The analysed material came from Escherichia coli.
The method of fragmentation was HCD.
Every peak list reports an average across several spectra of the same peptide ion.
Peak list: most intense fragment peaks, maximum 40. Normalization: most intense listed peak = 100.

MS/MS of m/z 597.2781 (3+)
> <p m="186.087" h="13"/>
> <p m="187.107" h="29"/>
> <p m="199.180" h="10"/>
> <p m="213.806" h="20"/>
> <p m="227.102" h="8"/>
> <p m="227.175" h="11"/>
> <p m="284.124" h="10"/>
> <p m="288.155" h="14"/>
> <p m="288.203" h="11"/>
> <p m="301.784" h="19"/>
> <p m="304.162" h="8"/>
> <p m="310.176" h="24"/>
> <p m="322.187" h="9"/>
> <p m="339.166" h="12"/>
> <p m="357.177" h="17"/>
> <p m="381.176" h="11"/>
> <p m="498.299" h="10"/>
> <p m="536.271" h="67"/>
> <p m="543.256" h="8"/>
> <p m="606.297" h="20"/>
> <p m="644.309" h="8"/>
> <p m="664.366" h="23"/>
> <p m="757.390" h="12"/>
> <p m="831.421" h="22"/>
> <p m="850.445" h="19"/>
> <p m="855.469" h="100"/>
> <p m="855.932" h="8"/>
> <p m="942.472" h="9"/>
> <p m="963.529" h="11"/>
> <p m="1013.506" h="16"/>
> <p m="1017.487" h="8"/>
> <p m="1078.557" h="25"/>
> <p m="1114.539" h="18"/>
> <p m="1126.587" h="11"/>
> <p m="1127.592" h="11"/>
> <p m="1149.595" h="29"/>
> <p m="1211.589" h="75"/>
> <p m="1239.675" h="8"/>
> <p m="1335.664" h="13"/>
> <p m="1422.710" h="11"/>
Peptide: SVTS[+79.9663]WADLWKPEYK [tentative]; SVT[+79.9663]SWADLWKPEYK [doubtful]; S[+79.9663]VTSWADLWKPEYK [doubtful]
From protein: Spermidine/putrescine-binding periplasmic protein (potD, P0AFK9)
Fragment ions for the leading candidate:
y2: 310.176
y4: 536.271
y5: 664.366
y6: 850.445
y7: 963.529
y8: 1078.557
y9: 1149.595
y10: 1335.664
b2: 187.107
b3: 288.155
b4-H3PO4: 357.177
b5-H3PO4: 543.256